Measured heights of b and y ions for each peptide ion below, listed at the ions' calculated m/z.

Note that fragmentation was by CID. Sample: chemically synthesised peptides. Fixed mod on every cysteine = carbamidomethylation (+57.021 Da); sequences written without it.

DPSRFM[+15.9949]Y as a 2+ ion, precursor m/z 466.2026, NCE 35
182.081 | 51 (y1); 213.087 | 16 (b2); 300.119 | 4 (b3); 329.117 | 24 (y2); 360.163 | 2 (y5^2); 375.666 | 89 (b6^2); 408.689 | 49 (y6^2); 456.220 | 31 (b4); 476.185 | 23 (y3); 603.289 | 20 (b5);
632.286 | 11 (y4); 719.318 | 35 (y5); 750.324 | 100 (b6)

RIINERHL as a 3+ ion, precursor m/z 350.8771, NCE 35
132.102 | 11 (y1); 213.135 | 8 (y3^2); 269.161 | 8 (y2); 270.192 | 12 (b2); 277.656 | 3 (y4^2); 313.685 | 5 (b5^2); 334.677 | 4 (y5^2); 383.277 | 14 (b3); 391.735 | 22 (b6^2); 425.262 | 5 (y3);
447.761 | 1 (y7^2); 460.265 | 100 (b7^2); 497.319 | 4 (b4); 554.305 | 4 (y4); 626.362 | 4 (b5); 668.347 | 4 (y5); 782.463 | 2 (b6)

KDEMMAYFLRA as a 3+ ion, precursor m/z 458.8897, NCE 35
244.129 | 1 (b2); 246.156 | 11 (y2); 253.658 | 24 (y4^2); 318.130 | 7 (b5^2); 335.190 | 75 (y5^2); 353.649 | 24 (b6^2); 359.240 | 57 (y3); 370.708 | 16 (y6^2); 373.172 | 1 (b3); 435.180 | 57 (b7^2);
436.228 | 11 (y7^2); 504.212 | 13 (b4); 506.309 | 100 (y4); 508.714 | 27 (b8^2); 565.256 | 13 (b9^2); 566.270 | 4 (y9^2); 623.783 | 2 (y10^2); 635.253 | 31 (b5); 643.307 | 43 (b10^2); 669.372 | 42 (y5);
706.290 | 70 (b6); 740.409 | 9 (y6); 869.353 | 19 (b7); 871.449 | 4 (y7)

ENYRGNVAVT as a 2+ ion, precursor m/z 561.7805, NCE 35
219.134 | 4 (y2); 389.239 | 4 (y4); 452.717 | 15 (b8^2); 502.251 | 100 (b9^2); 503.282 | 42 (y5); 734.322 | 46 (b6); 833.390 | 8 (b7); 904.427 | 19 (b8); 1003.496 | 12 (b9)

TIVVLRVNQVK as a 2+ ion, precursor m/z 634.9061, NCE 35
215.139 | 22 (b2); 246.181 | 8 (y2); 294.179 | 2 (y5^2); 314.207 | 25 (b3); 341.734 | 7 (b6^2); 372.230 | 4 (y6^2); 374.240 | 4 (y3); 391.268 | 2 (b7^2); 413.276 | 10 (b4); 428.772 | 4 (y7^2);
448.290 | 3 (b8^2); 478.306 | 20 (y8^2); 488.283 | 20 (y4); 512.319 | 26 (b9^2); 526.360 | 7 (b5); 527.840 | 100 (y9^2); 561.853 | 10 (b10^2); 584.382 | 21 (y10^2); 587.351 | 19 (y5); 682.461 | 21 (b6);
743.452 | 30 (y6); 781.529 | 23 (b7); 856.536 | 83 (y7); 895.572 | 25 (b8); 955.605 | 39 (y8); 1023.631 | 48 (b9); 1054.673 | 93 (y9); 1122.699 | 52 (b10)

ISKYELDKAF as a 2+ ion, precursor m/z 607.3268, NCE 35
201.123 | 5 (b2); 237.123 | 15 (y2); 297.168 | 4 (y5^2); 311.166 | 3 (b5^2); 329.218 | 12 (b3); 361.690 | 2 (y6^2); 365.218 | 24 (y3); 425.221 | 15 (b7^2); 443.221 | 2 (y7^2); 480.245 | 21 (y4);
489.269 | 27 (b8^2); 492.282 | 40 (b4); 507.269 | 86 (y8^2); 524.787 | 100 (b9^2); 550.785 | 66 (y9^2); 593.329 | 23 (y5); 621.324 | 17 (b5); 722.372 | 36 (y6); 734.408 | 22 (b6); 849.435 | 52 (b7);
885.435 | 85 (y7); 977.530 | 43 (b8); 1013.530 | 16 (y8); 1048.567 | 14 (b9); 1100.562 | 10 (y9)

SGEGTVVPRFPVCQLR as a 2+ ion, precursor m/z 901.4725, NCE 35
274.103 | 1 (b3); 288.203 | 2 (y2); 331.125 | 2 (b4); 416.262 | 2 (y3); 432.173 | 2 (b5); 442.235 | 1 (b9^2); 515.769 | 4 (b10^2); 531.241 | 2 (b6); 538.295 | 2 (y8^2); 576.292 | 2 (y4);
586.821 | 10 (y9^2); 630.309 | 5 (b7); 636.356 | 9 (y10^2); 675.361 | 2 (y5); 685.890 | 4 (y11^2); 693.845 | 2 (b13^2); 727.362 | 6 (b8); 736.414 | 5 (y12^2); 764.924 | 100 (y13^2); 772.413 | 20 (y6);
814.417 | 4 (b15^2); 829.446 | 8 (y14^2); 857.956 | 19 (y15^2); 883.463 | 59 (b9); 919.482 | 18 (y7); 1030.532 | 6 (b10); 1127.584 | 1 (b11); 1172.636 | 4 (y9); 1226.653 | 6 (b12); 1271.704 | 2 (y10);
1386.683 | 2 (b13); 1514.742 | 3 (b14); 1627.826 | 19 (b15)

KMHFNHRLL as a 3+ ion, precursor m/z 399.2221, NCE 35
245.186 | 2 (y2); 260.143 | 1 (b2); 269.677 | 12 (y4^2); 272.639 | 2 (b4^2); 326.698 | 7 (y5^2); 329.660 | 4 (b5^2); 400.232 | 4 (y6^2); 401.287 | 6 (y3); 468.762 | 54 (y7^2); 476.240 | 1 (b7^2);
532.782 | 7 (b8^2); 534.282 | 100 (y8^2); 538.346 | 15 (y4); 544.270 | 1 (b4); 652.389 | 6 (y5); 799.457 | 5 (y6)